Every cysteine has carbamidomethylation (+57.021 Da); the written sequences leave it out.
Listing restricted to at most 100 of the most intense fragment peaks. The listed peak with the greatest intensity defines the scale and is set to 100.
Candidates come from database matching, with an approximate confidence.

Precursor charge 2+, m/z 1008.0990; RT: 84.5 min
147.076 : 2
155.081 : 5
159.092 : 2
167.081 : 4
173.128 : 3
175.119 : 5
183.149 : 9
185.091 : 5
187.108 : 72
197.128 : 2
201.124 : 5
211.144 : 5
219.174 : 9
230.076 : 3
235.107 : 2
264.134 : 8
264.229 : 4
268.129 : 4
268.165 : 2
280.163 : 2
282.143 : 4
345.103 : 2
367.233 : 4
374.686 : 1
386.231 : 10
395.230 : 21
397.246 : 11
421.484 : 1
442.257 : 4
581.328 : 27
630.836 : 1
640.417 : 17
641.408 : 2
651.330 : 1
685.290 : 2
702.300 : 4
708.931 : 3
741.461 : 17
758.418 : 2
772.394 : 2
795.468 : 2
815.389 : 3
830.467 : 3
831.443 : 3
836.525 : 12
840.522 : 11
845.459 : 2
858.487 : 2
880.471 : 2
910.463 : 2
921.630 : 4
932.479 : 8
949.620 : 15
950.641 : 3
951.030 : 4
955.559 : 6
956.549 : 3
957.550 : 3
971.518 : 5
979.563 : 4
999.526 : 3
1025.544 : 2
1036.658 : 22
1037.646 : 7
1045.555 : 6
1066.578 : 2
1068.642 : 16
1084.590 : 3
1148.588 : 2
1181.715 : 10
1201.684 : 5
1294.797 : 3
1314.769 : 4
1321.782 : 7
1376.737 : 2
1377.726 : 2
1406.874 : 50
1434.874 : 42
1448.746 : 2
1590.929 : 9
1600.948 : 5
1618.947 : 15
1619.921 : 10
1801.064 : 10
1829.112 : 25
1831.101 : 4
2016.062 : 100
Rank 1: RLGSLLPVLSPTSLPSPLPA [0.90]
PTMs: none
Formula: C93H159N23O26
Bond coverage: 8 of 19
Measured neutral mass: 2014.183 Da
Stretches of unproven order: R1-L6, P7-V8, P11-S13, P15-S16, P17-L18, P19-A20
Fragment ions: 187.11 [y2]; 397.25 [y4]; 581.33 [y6]; 979.56 [y10]; 1066.58 [y11]; 640.42 [b6]; 836.53 [b8]; 949.62 [b9]; 1036.66 [b10]; 1321.78 [b13]; 1434.87 [b14]; 1618.95 [b16]; 1829.11 [b18]; 708.93 [b14-H2O++]; 1600.95 [b16-H2O]; 921.63 [a9]; 1406.87 [a14]; 264.13 [internal PSP-H2O]; 282.14 [internal PSP]; 395.23 [internal LPSP]

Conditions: The biological material was derived from Homo sapiens. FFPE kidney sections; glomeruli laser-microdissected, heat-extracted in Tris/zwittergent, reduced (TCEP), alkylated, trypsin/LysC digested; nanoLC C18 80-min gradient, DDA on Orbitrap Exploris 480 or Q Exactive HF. Sample details: material: laser-microdissected glomeruli (FFPE kidney biopsy); clinical group: C3 glomerulonephritis. Protease used: trypsin.